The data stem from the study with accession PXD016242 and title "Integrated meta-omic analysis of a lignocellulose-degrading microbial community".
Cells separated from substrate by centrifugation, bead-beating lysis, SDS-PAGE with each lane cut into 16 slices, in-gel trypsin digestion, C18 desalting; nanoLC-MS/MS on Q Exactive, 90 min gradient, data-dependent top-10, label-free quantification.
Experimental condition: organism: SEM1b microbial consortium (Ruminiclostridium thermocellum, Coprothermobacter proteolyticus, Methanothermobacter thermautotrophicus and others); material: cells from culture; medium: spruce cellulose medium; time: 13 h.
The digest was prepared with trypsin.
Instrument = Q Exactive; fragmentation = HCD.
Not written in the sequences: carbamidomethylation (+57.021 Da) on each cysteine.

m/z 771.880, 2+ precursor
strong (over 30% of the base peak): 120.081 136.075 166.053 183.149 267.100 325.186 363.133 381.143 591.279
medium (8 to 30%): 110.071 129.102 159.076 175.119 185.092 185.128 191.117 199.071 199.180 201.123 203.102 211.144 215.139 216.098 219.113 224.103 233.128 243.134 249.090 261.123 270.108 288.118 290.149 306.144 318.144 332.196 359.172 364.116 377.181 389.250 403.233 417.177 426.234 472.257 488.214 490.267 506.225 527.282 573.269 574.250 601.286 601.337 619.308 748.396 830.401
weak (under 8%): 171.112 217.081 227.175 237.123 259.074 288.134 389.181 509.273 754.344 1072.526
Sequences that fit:
1. ESAFALLGYPINTM[+15.9949] (very high)
Chemical formula: C70H107N15O22S
Calculated mass: 1541.7436 Da
Explained intensity: 82%
Cleavages seen: 9 of 13
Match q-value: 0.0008
Organism: Coprothermobacter proteolyticus
Residues whose order the peaks leave open: E1-S2, F4-A5, L7-G8, P10-I11
Matched peaks: 120.081 (immonium F), 136.075 (immonium Y), 159.076 (SA internal), 166.053 (y1), 171.112 (LG internal), 183.149 (PI-CO internal), 185.128 (AL internal), 191.117 (AF-CO internal), 199.071 (b2-H2O), 199.180 (LL-CO internal), 203.102 (y2-CH4SO), 211.144 (PI internal), 216.098 (NT internal), 217.081 (b2), 219.113 (AF internal), 227.175 (LL internal), 233.128 (YP-CO internal), 249.090 (y2-H2O), 261.123 (YP internal), 267.100 (y2), 270.108 (b3-H2O), 288.118 (b3), 288.134 (SAF-H2O internal), 290.149 (AFA internal), 306.144 (SAF internal), 318.144 (GYP internal), 325.186 (PIN internal), 332.196 (FAL internal), 363.133 (y3-H2O), 364.116 (y3-NH3), 377.181 (SAFA internal), 381.143 (y3), 403.233 (AFAL internal), 417.177 (b4-H2O), 426.234 (PINT internal), 488.214 (b5-H2O), 506.225 (b5), 527.282 (y5-CH4SO), 573.269 (y5-H2O), 574.250 (y5-NH3), 591.279 (y5), 619.308 (b6), 754.344 (y6)